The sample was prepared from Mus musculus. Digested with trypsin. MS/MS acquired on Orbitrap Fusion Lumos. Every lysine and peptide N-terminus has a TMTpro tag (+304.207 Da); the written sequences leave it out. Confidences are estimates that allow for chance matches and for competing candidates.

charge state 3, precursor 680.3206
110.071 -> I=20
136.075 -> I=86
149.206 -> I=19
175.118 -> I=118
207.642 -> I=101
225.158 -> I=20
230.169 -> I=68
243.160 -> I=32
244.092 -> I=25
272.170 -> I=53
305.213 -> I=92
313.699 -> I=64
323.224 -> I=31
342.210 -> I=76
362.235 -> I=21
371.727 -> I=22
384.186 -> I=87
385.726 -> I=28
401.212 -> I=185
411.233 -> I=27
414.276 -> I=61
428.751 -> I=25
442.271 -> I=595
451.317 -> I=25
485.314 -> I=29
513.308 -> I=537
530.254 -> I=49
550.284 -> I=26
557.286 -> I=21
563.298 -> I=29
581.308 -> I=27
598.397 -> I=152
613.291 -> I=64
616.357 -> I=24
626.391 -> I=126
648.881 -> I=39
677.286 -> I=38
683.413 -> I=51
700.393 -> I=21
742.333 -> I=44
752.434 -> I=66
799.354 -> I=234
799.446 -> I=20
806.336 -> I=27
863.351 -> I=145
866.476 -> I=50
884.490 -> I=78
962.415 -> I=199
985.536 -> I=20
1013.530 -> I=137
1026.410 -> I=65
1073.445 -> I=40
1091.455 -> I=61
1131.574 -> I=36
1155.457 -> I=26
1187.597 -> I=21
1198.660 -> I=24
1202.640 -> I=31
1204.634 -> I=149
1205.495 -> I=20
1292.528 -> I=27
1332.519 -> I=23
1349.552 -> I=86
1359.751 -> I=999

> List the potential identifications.
HAIGSNEYGEM[Oxidation]EPER, confident, 99%

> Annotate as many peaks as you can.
[(110.071, "H immonium"), (136.075, "Y immonium"), (175.118, "y1"), (244.092, "internal NE"), (305.213, "tag ion"), (313.699, "b3++"), (342.210, "b4++"), (384.186, "y3-NH3"), (385.726, "b5++"), (401.212, "y3"), (414.276, "a1"), (442.271, "b1"), (485.314, "a2"), (513.308, "b2"), (530.254, "y4"), (598.397, "a3"), (613.291, "y5-CH4SO"), (626.391, "b3"), (677.286, "y5"), (683.413, "b4"), (742.333, "y6-CH4SO"), (752.434, "b5-H2O"), (799.354, "y7-CH4SO"), (806.336, "y6"), (863.351, "y7"), (866.476, "b6-H2O"), (884.490, "b6"), (962.415, "y8-CH4SO"), (985.536, "a7"), (1013.530, "b7"), (1026.410, "y8"), (1091.455, "y9-CH4SO"), (1155.457, "y9"), (1205.495, "y10-CH4SO"), (1292.528, "y11-CH4SO"), (1349.552, "y12-CH4SO")]

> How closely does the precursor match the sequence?
Theory gives m/z 680.3202; the error is then +0.6 ppm.

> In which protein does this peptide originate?
[Pyruvate dehydrogenase [acetyl-transferring]]-phosphatase 2, mitochondrial (Pdp2, Q504M2), residues 480 to 494.